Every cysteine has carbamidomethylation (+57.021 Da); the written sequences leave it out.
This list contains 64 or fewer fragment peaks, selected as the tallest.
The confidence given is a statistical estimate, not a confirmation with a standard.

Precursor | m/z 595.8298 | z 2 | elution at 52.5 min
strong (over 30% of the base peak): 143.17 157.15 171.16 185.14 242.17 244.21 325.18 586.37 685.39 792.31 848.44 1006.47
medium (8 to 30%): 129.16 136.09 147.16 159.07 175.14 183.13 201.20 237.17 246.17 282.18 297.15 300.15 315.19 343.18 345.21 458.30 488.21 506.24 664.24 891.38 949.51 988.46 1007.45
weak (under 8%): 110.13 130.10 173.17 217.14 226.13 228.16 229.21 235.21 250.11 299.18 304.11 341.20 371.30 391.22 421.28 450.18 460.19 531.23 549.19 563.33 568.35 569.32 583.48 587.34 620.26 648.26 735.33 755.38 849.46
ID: [+26.0157]-SAGTYVQIVAR
P(correct): 85%
Could also be: none
Error: -0.4 ppm
Backbone bonds with an ion: 9 of 10
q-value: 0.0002
Precursor neutral mass: 1189.645 Da
Peak identities: 136.09 [Y immonium] | 157.15 [a2 or y1-H2O] | 175.14 [y1] | 185.14 [b2] | 228.16 [y2-H2O] | 242.17 [b3] | 246.17 [y2] | 315.19 [a4] | 325.18 [b4-H2O] | 343.18 [b4] | 345.21 [y3] | 458.30 [y4] | 488.21 [b5-H2O] | 506.24 [b5] | 568.35 [y5-H2O] | 569.32 [y5-NH3] | 586.37 [y5] | 685.39 [y6] | 848.44 [y7] | 849.46 [y7 isotope] | 949.51 [y8] | 988.46 [y9-H2O or a10] | 1006.47 [y9] | 1007.45 [y9 isotope]

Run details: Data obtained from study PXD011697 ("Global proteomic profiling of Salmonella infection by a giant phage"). The biological source of the sample is Salmonella phage SPN3US. Peptides were generated by digestion with trypsin. Spectra were acquired on Orbitrap Fusion Lumos. Fragment m/z values are accurate only to about 0.5.